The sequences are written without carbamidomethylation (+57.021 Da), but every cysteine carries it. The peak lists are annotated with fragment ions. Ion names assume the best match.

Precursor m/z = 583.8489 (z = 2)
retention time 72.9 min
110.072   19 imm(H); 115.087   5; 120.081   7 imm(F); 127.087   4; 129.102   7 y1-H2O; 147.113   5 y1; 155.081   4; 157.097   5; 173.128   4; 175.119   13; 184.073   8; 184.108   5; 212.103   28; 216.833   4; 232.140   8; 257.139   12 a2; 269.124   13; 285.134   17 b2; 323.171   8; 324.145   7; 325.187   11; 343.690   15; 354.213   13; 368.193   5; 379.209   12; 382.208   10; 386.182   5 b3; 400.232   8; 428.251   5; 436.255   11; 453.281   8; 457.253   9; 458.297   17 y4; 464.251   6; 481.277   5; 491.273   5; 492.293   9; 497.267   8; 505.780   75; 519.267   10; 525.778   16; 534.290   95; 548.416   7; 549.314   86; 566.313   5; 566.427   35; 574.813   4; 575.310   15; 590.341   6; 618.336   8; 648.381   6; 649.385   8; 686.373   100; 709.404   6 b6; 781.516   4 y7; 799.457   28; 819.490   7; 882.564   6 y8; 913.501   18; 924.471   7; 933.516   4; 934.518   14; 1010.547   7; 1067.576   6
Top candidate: HFTPLIPTIK
Estimated confidence: fairly high, 90%
Alternatives: n/a
Chemical formula: C57H91N13O13 | Error: -2.3 ppm | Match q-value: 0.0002 | Source protein: Predicted short chain-type dehydrogenase (A0A0F7SMJ1) | Taxon: Phaffia rhodozyma | Neutral mass: 1165.683 Da | Order taken from the database: H1-F2, P4-I6, P7-I9

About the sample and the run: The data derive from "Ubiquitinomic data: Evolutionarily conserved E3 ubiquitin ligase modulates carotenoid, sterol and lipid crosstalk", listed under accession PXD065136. The material is from Phaffia rhodozyma. Sample conditions: strain: CBS 6938; genotype: wild type; material: cells; time: 12 h culture; extract: K-ε-GG ubiquitin remnant peptide enrichment. Digestion enzyme: trypsin. For these measurements the instrument was Q Exactive HF-X and fragmentation was done by HCD.